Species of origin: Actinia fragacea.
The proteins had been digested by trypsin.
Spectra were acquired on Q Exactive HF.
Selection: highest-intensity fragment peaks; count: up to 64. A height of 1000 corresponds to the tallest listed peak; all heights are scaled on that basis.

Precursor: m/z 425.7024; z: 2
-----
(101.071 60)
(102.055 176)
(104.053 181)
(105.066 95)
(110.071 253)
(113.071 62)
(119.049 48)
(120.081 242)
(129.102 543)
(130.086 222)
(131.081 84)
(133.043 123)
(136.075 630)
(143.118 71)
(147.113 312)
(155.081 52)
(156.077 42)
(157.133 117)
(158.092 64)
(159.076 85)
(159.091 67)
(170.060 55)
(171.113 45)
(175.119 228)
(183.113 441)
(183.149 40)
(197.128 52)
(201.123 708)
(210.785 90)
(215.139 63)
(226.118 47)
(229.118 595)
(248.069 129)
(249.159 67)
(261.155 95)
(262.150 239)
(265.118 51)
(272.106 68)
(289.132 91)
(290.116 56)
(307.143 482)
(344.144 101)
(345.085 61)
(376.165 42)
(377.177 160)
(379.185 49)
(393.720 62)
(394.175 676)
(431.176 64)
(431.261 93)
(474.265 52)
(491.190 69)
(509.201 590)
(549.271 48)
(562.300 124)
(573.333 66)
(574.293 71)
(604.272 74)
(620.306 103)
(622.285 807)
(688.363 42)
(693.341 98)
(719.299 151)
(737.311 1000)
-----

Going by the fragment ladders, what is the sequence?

For precursor m/z 425.7024 and charge 2+: neutral mass 849.390 Da.

y series, read from the C-terminus, beginning at water plus a proton (19.018):
y1 147.113: +128.095 = K
y2 307.143: +160.030 = C(+57.02)
y3 394.175: +87.032 = S
y4 509.201: +115.026 = D
y5 622.285: +113.084 = L/I
y6 737.311: +115.026 = D
Going from the last y ion to the whole peptide (MH+): 113.09 = L/I

Calculated mass 849.390 Da; matched peptide LDLDSC(+57.02)K. The ladders do not distinguish L from I.

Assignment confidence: confident, 99%
Ions assigned: 129.102 [y1-H2O]; 130.086 [y1-NH3]; 133.043 [Imm-C(cam)]; 147.113 [y1]; 201.123 [a2]; 229.118 [b2]; 248.069 [internal SC(+57.02)]; 289.132 [y2-H2O]; 290.116 [y2-NH3]; 307.143 [y2]; 344.144 [internal DLD]; 376.165 [y3-H2O]; 394.175 [y3]; 431.176 [internal DLDS]; 491.190 [y4-H2O]; 509.201 [y4]; 604.272 [y5-H2O]; 622.285 [y5]; 719.299 [y6-H2O]; 737.311 [y6]